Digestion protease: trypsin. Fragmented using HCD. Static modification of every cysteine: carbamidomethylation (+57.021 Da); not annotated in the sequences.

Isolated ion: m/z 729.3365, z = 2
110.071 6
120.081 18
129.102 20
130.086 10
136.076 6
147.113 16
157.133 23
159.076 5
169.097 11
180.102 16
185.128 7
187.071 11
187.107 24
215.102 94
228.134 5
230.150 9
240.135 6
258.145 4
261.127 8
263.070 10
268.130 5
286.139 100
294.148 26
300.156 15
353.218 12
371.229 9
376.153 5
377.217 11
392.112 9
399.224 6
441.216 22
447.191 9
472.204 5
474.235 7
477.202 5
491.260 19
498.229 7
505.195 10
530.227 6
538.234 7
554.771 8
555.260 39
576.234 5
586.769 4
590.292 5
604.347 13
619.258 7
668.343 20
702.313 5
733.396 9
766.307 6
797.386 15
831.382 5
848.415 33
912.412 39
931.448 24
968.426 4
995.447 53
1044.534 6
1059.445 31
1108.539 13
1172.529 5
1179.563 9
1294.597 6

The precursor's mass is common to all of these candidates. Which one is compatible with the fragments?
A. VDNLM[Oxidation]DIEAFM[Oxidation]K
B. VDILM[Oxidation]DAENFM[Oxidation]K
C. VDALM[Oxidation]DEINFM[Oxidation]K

C
In terms of matched b and y ions, the counts are 4 for A, 5 for B and 14 for C.

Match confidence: 99%
Annotated peaks:
147.113: y1
294.148: y2
441.216: y3
555.260: y4
668.343: y5
797.386: y6
912.412: y7
1059.445: y8
530.227: y8^2
1172.529: y9
586.769: y9^2
215.102: b2
286.139: b3
399.224: b4
129.102: y1-H2O
130.086: y1-NH3
230.150: y2-CH4SO
377.217: y3-CH4SO
491.260: y4-CH4SO
538.234: y4-NH3
604.347: y5-CH4SO
848.415: y7-CH4SO
995.447: y8-CH4SO
498.229: y8-CH4SO^2
1108.539: y9-CH4SO
554.771: y9-CH4SO^2
1179.563: y10-CH4SO
1294.597: y11-CH4SO
268.130: b3-H2O
187.107: a2
258.145: a3
371.229: a4
157.133: int. AL-CO
159.076: int. DA-CO
185.128: int. AL
187.071: int. DA
228.134: int. IN
261.127: int. LM[Oxidation]
263.070: int. M[Oxidation]D
300.156: int. DAL
376.153: int. LM[Oxidation]D
392.112: int. M[Oxidation]DE
447.191: int. DALM[Oxidation]
472.204: int. DEIN
505.195: int. LM[Oxidation]DE
120.081: imm F